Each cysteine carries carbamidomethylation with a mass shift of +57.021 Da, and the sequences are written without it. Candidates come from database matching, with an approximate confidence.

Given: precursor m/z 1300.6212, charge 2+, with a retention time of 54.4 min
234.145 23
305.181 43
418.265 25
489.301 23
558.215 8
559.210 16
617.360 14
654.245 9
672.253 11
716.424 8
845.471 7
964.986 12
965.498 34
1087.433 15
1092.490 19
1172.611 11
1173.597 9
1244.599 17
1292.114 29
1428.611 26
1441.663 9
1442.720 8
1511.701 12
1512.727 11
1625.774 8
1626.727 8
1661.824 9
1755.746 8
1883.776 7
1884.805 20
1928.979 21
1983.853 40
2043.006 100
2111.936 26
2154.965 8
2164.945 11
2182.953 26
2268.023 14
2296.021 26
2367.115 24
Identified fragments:
m/z 234.15: y2+ +SK
m/z 305.18: y3+ +A
m/z 418.27: y4+ +I
m/z 489.30: y5+ +A
m/z 617.36: y6+ +Q
m/z 716.42: y7+ +V
m/z 845.47: y8+ +E
m/z 1172.61: y11+ +PTE
m/z 1928.98: y18+
m/z 964.99: y18++
m/z 2043.01: y19+ +N
m/z 558.22: b6+
m/z 672.25: b7+ +N
m/z 1087.43: b11+
m/z 1428.61: b14+ +ANR
m/z 1626.73: b16+ +PT
m/z 1755.75: b17+ +E
m/z 1884.81: b18+ +E
m/z 1983.85: b19+ +V
m/z 2111.94: b20+ +Q
m/z 2182.95: b21+ +A
m/z 2296.02: b22+ +I
m/z 2367.12: b23+ +A
m/z 654.25: b7-H2O+
m/z 2164.95: b21-H2O+
m/z 2154.97: a21+
m/z 1292.11: p-NH3++
Peptide call: [+42.0106]-AGTGNDNPGNFANRPTEEVQAIASK
Certainty: 0.99
Alternative assignments: n/a
Mods: acetylation on the N-terminus
Elemental formula: C108H170N34O41
Theoretical neutral mass: 2599.2263 Da
Error: +0.6 ppm
Explained intensity: 77%
Bonds covered: 12 of 24
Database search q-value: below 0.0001
Species: Sordaria macrospora
Neutral mass: 2599.228 Da

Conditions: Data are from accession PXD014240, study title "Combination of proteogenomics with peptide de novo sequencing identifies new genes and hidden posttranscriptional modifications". The biological source of the sample is Sordaria macrospora. The sample: strain: R19027 (wild type); genotype: wild type; genome: PRJNA391581; material: mycelium; time: 7 days; medium: BMM liquid medium; method: trypsin digestion, pH 8. Cleavage enzyme: trypsin.